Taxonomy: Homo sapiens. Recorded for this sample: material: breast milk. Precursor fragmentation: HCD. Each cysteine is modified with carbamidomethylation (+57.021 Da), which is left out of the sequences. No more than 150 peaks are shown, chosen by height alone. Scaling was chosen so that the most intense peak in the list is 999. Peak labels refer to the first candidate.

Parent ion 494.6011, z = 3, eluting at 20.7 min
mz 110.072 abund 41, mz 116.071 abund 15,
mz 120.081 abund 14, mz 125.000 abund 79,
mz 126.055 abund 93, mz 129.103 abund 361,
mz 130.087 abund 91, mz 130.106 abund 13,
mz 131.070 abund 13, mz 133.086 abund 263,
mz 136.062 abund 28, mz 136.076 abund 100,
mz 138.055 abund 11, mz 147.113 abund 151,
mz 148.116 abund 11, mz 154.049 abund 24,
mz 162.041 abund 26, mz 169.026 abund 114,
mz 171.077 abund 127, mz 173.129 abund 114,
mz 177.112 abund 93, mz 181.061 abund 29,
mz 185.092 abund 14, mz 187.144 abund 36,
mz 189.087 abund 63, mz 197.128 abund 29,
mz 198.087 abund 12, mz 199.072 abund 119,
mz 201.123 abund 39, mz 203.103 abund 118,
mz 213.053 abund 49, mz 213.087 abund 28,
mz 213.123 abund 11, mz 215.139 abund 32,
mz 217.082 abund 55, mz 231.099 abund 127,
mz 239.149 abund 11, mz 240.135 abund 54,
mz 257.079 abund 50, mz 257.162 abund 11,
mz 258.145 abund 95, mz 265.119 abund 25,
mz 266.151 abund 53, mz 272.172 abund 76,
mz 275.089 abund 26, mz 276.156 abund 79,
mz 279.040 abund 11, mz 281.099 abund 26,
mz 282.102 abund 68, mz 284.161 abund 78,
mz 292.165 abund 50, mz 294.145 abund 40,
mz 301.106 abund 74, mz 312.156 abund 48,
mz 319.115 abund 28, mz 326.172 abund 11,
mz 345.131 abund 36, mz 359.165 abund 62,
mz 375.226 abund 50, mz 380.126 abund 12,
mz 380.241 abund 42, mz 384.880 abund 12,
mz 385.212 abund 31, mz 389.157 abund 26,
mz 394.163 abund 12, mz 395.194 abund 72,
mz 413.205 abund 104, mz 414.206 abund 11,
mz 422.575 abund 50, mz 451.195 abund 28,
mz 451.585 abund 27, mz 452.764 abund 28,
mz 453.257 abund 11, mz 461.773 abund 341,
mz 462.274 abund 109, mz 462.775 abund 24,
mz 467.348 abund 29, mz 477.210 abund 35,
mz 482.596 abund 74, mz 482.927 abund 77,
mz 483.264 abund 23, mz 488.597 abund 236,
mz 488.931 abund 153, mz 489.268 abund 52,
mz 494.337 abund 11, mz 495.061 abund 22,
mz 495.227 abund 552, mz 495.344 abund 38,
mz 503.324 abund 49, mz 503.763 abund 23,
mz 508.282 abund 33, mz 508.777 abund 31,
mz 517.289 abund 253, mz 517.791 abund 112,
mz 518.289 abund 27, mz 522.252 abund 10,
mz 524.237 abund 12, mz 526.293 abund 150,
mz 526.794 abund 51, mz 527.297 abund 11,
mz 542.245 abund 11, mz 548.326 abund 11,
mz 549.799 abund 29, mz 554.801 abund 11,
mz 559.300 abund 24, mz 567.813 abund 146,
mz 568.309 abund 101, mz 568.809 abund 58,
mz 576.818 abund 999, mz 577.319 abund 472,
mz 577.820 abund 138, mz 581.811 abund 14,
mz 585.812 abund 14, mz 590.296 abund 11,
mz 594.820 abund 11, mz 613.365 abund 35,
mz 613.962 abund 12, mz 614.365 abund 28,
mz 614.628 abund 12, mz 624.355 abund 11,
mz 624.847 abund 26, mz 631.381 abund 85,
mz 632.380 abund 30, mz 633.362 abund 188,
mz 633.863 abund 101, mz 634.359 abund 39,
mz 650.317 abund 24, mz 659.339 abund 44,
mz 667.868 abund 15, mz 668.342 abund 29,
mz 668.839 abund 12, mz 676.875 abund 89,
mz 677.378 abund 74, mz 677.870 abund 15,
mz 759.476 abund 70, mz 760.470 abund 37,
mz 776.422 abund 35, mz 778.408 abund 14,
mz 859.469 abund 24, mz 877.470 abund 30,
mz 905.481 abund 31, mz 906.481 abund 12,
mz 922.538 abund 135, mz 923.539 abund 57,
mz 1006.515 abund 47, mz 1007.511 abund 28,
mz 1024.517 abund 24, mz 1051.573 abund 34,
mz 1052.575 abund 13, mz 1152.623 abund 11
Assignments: 147.113 (y1); 276.156 (y2); 375.226 (y3); 503.324 (y4); 631.381 (y5); 759.476 (y6); 380.241 (y6^2+); 922.538 (y7); 461.773 (y7^2+); 1051.573 (y8); 526.293 (y8^2+); 1152.623 (y9); 576.818 (y9^2+); 384.880 (y9^3+); 633.362 (y10^2+); 422.575 (y10^3+); 676.875 (y11^2+); 451.585 (y11^3+); 217.082 (b2); 668.342 (b11^2+); 129.103 (y1-H2O); 130.087 (y1-NH3); 258.145 (y2-H2O); 613.365 (y5-H2O); 452.764 (y7-H2O^2+); 453.257 (y7-NH3^2+); 517.289 (y8-H2O^2+); 567.813 (y9-H2O^2+); 624.355 (y10-H2O^2+); 624.847 (y10-NH3^2+); 667.868 (y11-H2O^2+); 199.072 (b2-H2O); 312.156 (b3-H2O); 413.205 (b4-H2O); 542.245 (b5-H2O); 594.820 (b10-H2O^2+); 659.339 (b11-H2O^2+); 189.087 (a2); 488.597 (parent-H2O^3+); 173.129 (internal SI-CO); 187.144 (internal IT-CO); 197.128 (internal IT-H2O); 201.123 (internal SI); 203.103 (internal TE-CO); 213.087 (internal TE-H2O); 215.139 (internal IT); 231.099 (internal TE); 257.162 (internal KQ); 292.165 (internal YK); 394.163 (internal TEY); 136.076 (Imm-Y); 130.106 (y1-H2O isotope); 148.116 (y1 isotope); 414.206 (b4-H2O isotope); 462.274 (y7^2+ isotope); 462.775 (y7^2+ 2nd isotope); 488.931 (parent-H2O^3+ isotope); 489.268 (parent-H2O^3+ 2nd isotope); 517.791 (y8-H2O^2+ isotope); 518.289 (y8-H2O^2+ 2nd isotope); 526.794 (y8^2+ isotope); 527.297 (y8^2+ 2nd isotope); 577.319 (y9^2+ isotope); 577.820 (y9^2+ 2nd isotope); 614.365 (y5-H2O isotope); 632.380 (y5 isotope); 633.863 (y10^2+ isotope); 634.359 (y10^2+ 2nd isotope); 668.839 (b11^2+ isotope); 677.378 (y11^2+ isotope); 923.539 (y7 isotope); 1052.575 (y8 isotope)
Potential peptides:
#1 ESITEYKQKVEK [near certain, 99%]
Modified residues: none
Monoisotopic mass: 1480.7773 Da
Share of listed intensity explained: 65%
Backbone bonds with an ion: 11 of 11
Protein match: Beta-casein (CSN2, P05814)
Organism: Homo sapiens
Measured neutral mass: 1480.781 Da
Stretches of unproven order: none